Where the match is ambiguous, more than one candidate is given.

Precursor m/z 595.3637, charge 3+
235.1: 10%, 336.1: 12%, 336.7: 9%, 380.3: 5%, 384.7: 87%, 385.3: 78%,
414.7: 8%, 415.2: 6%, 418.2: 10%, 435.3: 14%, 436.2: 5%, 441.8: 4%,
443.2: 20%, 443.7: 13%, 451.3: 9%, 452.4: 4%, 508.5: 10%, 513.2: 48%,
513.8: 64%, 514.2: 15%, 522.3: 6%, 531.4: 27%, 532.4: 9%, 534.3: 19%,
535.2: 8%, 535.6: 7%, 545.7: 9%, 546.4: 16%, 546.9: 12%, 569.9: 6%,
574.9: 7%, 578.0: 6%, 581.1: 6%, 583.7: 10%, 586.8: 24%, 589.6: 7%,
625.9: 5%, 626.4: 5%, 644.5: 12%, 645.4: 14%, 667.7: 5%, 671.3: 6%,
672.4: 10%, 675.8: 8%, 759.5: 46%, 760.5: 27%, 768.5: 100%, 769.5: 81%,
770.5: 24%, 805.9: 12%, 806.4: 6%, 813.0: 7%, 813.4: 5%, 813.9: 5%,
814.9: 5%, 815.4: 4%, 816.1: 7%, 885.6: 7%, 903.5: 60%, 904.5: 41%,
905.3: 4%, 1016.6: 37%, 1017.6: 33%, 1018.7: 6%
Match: [+304.2071]-IILDSGLPHVFLR
Match confidence: 99%
Modifications: a TMTpro tag on the N-terminus
Molecular formula: C78[13C]7H139N19[15N]2O20
Calculated monoisotopic mass: 1783.0681 Da
Matched intensity: 52%
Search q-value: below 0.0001
Protein: NADPH:quinone oxidoreductase 2 (KY5_4741c, A0A291QDH8)
Protein positions: 126-138
Taxon: Streptomyces formicae
Observed mass: 1783.069 Da
Marked peaks:
384.7,y6++
418.2,b1+ or y3-NH3+
435.3,y3+
436.2,y3+ 13C
443.2,b6-H2O++
513.8,y9++
531.4,b2+
532.4,b2+ 13C
534.3,y4+
535.2,y4+ 13C
625.9,b9++
644.5,b3+
671.3,y5+
675.8,b10++
759.5,b4+
760.5,b4+ 13C
768.5,y6+
805.9,b12++
885.6,b6-H2O+
903.5,b6+
904.5,b6+ 13C
1016.6,b7+

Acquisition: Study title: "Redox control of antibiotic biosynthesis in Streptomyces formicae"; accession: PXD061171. Sample from Streptomyces formicae. Recorded for this sample: material: whole-cell biomass; medium: SFM agar; time: 5 days growth. The protein sample was treated with trypsin for digestion. Spectra were recorded on Orbitrap Eclipse using CID fragmentation. Fragment masses are of low resolution, good to about 0.5 m/z.